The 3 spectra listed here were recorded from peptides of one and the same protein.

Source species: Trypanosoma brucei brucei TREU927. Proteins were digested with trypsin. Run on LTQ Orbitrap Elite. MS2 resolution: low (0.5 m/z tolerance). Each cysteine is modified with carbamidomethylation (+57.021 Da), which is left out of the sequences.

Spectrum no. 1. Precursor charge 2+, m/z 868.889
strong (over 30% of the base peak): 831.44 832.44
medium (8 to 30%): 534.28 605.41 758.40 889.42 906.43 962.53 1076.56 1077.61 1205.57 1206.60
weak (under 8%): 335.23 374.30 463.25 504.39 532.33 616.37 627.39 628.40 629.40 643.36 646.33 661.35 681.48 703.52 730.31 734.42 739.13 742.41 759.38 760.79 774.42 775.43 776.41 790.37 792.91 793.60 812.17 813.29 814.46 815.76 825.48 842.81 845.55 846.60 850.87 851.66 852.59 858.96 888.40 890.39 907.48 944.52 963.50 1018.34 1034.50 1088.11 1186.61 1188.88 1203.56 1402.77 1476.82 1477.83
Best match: LFDGVENMPEAAQCR
Match confidence: almost certain, 99%
Annotated peaks: 335.23 y(2); 463.25 y(3); 504.39 a(5); 532.33 b(5); 534.28 y(4); 605.41 y(5); 643.36 b(6)-H2O; 661.35 b(6); 734.42 y(6); 758.40 b(7)-NH3; 759.38 b(7)-NH3+i; 775.43 b(7); 776.41 b(7)+i; 814.46 y(7)-NH3; 831.44 y(7); 832.44 y(7)+i; 888.40 b(8)-H2O; 889.42 b(8)-NH3; 890.39 b(8)-NH3+i; 906.43 b(8); 907.48 b(8)+i; 944.52 y(8)-H2O; 962.53 y(8); 963.50 y(8)+i; 1076.56 y(9); 1077.61 y(9)+i; 1186.61 b(11)-NH3; 1203.56 b(11); 1205.57 y(10); 1206.60 y(10)+i; 1402.77 b(13); 1476.82 y(13); 1477.83 y(13)+i

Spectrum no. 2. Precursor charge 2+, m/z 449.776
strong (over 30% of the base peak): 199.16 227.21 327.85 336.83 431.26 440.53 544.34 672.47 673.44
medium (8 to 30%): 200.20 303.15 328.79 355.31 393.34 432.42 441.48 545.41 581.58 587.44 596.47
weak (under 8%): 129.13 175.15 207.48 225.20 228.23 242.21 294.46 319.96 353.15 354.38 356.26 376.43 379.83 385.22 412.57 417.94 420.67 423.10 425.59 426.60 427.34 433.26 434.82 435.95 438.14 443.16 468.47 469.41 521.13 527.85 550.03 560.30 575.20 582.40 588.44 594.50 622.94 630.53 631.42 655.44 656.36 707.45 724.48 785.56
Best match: LLQIQQR
Match confidence: almost certain, 99%
Annotated peaks: 175.15 y(1); 199.16 a(2); 227.21 b(2); 303.15 y(2); 336.83 y(5)^2; 355.31 b(3); 356.26 b(3)+i; 393.34 y(6)^2; 431.26 y(3); 440.53 parent-H2O^2; 468.47 b(4); 544.34 y(4); 545.41 y(4)+i; 596.47 b(5); 655.44 y(5)-NH3; 656.36 y(5)-NH3+i; 672.47 y(5); 673.44 y(5)+i; 707.45 b(6)-NH3; 724.48 b(6); 785.56 y(6)

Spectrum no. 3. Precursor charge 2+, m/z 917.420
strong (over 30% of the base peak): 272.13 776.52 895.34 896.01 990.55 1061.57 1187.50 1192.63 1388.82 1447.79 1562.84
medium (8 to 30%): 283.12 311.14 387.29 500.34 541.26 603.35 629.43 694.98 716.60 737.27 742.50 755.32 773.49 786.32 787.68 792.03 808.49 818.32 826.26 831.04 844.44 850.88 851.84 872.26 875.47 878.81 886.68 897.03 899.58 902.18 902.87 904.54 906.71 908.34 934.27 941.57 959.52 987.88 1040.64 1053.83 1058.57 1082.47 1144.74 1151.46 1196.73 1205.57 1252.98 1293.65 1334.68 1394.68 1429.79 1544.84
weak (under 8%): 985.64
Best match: YFETTMADVFELDPR
Match confidence: almost certain, 99%
Annotated peaks: 272.13 y(2); 283.12 a(2); 311.14 b(2); 387.29 y(3); 500.34 y(4); 541.26 b(4); 629.43 y(5); 755.32 b(6)-H2O; 773.49 b(6); 776.52 y(6); 826.26 b(7)-H2O; 844.44 b(7); 875.47 y(7); 908.34 parent-H2O^2; 941.57 b(8)-H2O; 959.52 b(8); 990.55 y(8); 1040.64 b(9)-H2O; 1058.57 b(9); 1061.57 y(9); 1187.50 b(10)-H2O; 1192.63 y(10); 1205.57 b(10); 1293.65 y(11); 1334.68 b(11); 1394.68 y(12); 1429.79 b(12)-H2O; 1447.79 b(12); 1544.84 b(13)-H2O; 1562.84 b(13)

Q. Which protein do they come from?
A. Kinteoplast poly(A) polymerase complex 1 subunit (Tb11.01.7510, Q381K1).

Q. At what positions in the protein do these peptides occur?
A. YFETTMADVFELDPR (127-141), LLQIQQR (403-409), LFDGVENMPEAAQCR (488-502).

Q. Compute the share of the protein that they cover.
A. The peptides cover 37 of the 754 residues, i.e. 5%.